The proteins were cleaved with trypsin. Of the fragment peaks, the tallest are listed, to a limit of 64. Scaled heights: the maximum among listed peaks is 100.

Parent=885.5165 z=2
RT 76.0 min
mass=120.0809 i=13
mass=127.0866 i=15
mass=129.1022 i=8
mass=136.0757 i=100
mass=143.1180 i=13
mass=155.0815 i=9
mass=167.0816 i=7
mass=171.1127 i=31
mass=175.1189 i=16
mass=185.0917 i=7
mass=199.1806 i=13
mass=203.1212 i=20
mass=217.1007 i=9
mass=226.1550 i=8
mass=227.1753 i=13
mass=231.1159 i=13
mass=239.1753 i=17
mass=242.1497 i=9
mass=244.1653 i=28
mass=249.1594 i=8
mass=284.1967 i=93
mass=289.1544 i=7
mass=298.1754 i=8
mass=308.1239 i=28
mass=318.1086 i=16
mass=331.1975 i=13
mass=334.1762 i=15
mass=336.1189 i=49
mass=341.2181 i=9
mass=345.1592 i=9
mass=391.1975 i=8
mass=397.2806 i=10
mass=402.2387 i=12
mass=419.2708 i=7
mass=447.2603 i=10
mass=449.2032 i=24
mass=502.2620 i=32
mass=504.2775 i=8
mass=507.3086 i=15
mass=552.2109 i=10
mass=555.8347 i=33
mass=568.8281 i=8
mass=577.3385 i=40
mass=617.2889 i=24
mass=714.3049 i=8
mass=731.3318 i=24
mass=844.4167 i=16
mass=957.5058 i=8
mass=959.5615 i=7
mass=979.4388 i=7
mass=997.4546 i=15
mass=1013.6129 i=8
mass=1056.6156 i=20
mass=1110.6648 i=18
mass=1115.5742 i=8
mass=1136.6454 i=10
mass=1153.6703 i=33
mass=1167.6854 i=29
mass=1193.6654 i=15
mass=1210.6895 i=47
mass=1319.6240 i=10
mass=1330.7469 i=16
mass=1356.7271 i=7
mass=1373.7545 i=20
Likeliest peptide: GILLYGPPGTGK(+43.01)TLLAR
Chance of being right: 85%
Modifications: carbamylation on K12
Chemical formula: C81H136N22O22
Error: -0.9 ppm
Explained intensity: 47%
Backbone bonds with an ion: 8 of 16
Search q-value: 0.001
Protein's organism: Salpingoeca rosetta
Neutral mass: 1769.018 Da
Peak annotations:
mz,ion
175.1189,y1
959.5615,y9
1056.6156,y10
1153.6703,y11
577.3385,y11 2+
1210.6895,y12
1373.7545,y13
171.1127,b2
284.1967,b3
397.2806,b4
1136.6454,y11-NH3
568.8281,y11-NH3 2+
1193.6654,y12-NH3
1356.7271,y13-NH3
143.1180,a2
127.0866,internal GP-CO
155.0815,internal GP
199.1806,internal IL-CO
227.1753,internal IL
334.1762,internal LYG
447.2603,internal LLYG
136.0757,imm. Y